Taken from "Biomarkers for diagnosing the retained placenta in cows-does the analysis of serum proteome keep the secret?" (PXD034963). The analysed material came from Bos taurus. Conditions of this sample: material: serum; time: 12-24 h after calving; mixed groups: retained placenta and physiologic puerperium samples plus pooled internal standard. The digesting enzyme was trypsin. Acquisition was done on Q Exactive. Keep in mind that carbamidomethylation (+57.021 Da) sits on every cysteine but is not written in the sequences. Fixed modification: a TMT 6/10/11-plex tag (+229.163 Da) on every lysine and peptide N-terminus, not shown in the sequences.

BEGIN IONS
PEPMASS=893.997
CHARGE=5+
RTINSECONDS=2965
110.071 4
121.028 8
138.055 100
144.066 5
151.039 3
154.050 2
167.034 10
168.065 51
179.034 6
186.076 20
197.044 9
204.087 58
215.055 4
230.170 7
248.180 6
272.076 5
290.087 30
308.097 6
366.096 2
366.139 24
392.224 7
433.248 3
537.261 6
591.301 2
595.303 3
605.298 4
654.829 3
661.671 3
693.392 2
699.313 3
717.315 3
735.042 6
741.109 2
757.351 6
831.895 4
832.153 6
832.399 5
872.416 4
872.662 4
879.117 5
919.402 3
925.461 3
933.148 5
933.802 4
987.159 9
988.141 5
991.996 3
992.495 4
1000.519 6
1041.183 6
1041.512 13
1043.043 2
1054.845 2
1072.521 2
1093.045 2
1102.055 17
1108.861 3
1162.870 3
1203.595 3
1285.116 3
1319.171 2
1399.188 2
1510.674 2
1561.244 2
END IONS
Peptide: HTEQAEFHVSDNK plus an N-glycan near 2466 Da; its composition is open (probable, 90%)
Peak assignments:
138.055 HexNAc fragment oxonium
204.087 HexNAc oxonium
168.065 HexNAc-2H2O oxonium
366.139 HexHexNAc oxonium
186.076 HexNAc-H2O oxonium
1102.055 Y1++
230.170 tag ion
735.042 Y1+++
1000.519 Y0++
144.066 HexNAc fragment oxonium
110.071 Imm-H
605.298 b8++
1203.595 Y2++
925.461 b6
654.829 b9++
1072.521 b7